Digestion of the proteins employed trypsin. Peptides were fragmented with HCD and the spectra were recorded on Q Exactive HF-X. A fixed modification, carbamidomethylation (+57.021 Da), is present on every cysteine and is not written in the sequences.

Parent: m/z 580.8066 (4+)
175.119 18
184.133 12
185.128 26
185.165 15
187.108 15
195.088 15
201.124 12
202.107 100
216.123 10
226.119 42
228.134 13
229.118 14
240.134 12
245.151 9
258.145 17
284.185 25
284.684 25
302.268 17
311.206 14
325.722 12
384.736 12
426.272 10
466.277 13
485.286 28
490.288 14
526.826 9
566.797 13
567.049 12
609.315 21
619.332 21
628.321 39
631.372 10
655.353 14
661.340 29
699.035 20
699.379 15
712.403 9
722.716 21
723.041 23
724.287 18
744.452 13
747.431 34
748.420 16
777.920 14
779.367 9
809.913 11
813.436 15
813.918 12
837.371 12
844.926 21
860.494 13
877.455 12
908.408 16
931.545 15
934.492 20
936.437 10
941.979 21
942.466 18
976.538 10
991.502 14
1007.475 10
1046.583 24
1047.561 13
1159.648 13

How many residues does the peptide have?
The peptide is 22 residues long.

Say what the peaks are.
490.288 [y4] | 619.332 [y5 +E] | 747.431 [y6 +K] | 860.494 [y7 +I] | 931.545 [y8 +A] | 466.277 [y8++] | 1046.583 [y9 +D] | 1159.648 [y10 +L] | 844.926 [y15++] | 609.315 [y16+++ +H] | 941.979 [y17++ +G] | 628.321 [y17+++] | 991.502 [y18++ +V] | 661.340 [y18+++] | 699.035 [y19+++ +I] | 722.716 [y20+++ +A] | 226.119 [b3 +GPA] | 258.145 [y2-H2O]

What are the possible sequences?
GPAIVGHADDEVLDAIKETLEK 0.99

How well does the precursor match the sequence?
That is an error of +0.6 ppm, since the calculated m/z is 580.8062.

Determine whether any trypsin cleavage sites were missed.
Number missed: 1, directly after K17.